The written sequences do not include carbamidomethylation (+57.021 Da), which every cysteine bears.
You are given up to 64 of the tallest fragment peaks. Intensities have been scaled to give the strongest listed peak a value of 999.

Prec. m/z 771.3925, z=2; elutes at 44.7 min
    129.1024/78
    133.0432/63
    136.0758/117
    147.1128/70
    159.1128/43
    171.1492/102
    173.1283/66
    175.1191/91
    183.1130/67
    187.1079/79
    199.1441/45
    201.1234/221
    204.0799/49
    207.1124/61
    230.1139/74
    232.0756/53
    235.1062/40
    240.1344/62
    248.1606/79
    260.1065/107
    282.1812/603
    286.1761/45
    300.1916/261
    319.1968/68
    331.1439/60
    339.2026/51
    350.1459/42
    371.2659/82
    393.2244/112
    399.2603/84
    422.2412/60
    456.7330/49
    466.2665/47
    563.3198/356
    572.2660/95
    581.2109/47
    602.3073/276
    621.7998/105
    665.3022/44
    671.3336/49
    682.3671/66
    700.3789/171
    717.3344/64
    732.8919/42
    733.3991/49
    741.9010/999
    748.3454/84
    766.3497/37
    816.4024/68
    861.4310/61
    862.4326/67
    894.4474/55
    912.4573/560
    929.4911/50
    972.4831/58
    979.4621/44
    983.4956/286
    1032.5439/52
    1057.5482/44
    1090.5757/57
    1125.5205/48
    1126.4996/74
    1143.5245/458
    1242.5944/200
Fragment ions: 282.1812 is b3-18 | 912.4573 is y8 | 1143.5245 is y10 | 563.3198 is y5 | 983.4956 is y9 | 300.1916 is b3 | 201.1234 is b2 | 1242.5944 is y11 | 700.3789 is y6 | 260.1065 is int. VC | 621.7998 is y11^2+ | 171.1492 is int. VV-28 | 572.2660 is y10^2+ | 399.2603 is b4 | 371.2659 is a4 | 248.1606 is y2 | 187.1079 is int. SV | 129.1024 is y1-18 | 1126.4996 is y10-17 | 147.1128 is y1 | 319.1968 is y3 | 183.1130 is b2-18 | 682.3671 is y6-18 | 173.1283 is a2 | 133.0432 is immonium C(cam) | 331.1439 is int. VCA | 894.4474 is y8-18 | 232.0756 is int. CA | 671.3336 is y12^2+ | 204.0799 is int. CA-28 | 456.7330 is y8^2+ | 1125.5205 is y10-18 | 466.2665 is y4 | 199.1441 is int. VV | 286.1761 is int. SVV | 979.4621 is b9 | 665.3022 is int. PDHPFA | 159.1128 is int. SV-28 | 350.1459 is int. PDH
Top candidate: LSVVCAPDHPFATK (0.99)
Mods: only the fixed ones; Chemical formula: C69H108N18O20S; Calculated mass: 1540.7708 Da; Precursor error: -0.2 ppm; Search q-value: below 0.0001; Protein match: Transcriptional regulator, LysR family (MXAN_1402, Q1DCG4); Observed mass: 1540.770 Da; Order taken from the database: L1-S2, P7-D8
Further peaks fit a co-eluting peptide: ADDGGAQLVDPGAMAR/2 at m/z 772.36, with 175.1191 is y1 | 602.3073 is y6 | 717.3344 is y7 | 816.4024 is y8 | 929.4911 is y9 | 1057.5482 is y10

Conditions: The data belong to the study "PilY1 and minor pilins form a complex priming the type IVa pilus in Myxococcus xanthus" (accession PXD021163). The sample was prepared from Myxococcus xanthus DK 1622. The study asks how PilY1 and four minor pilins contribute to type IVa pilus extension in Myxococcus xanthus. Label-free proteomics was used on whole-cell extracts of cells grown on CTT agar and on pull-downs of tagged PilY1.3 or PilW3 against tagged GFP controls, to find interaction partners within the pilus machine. Cells lysed in 2% SLS at 95 °C, reduced (TCEP), alkylated (iodoacetamide), acetone precipitated, trypsin digested, C18 desalted; nanoLC C18 120 min gradient on Q Exactive Plus, data-dependent MS/MS, label-free quantification (iBAQ). The sample: strain: DK1622 derivative. Digested with trypsin.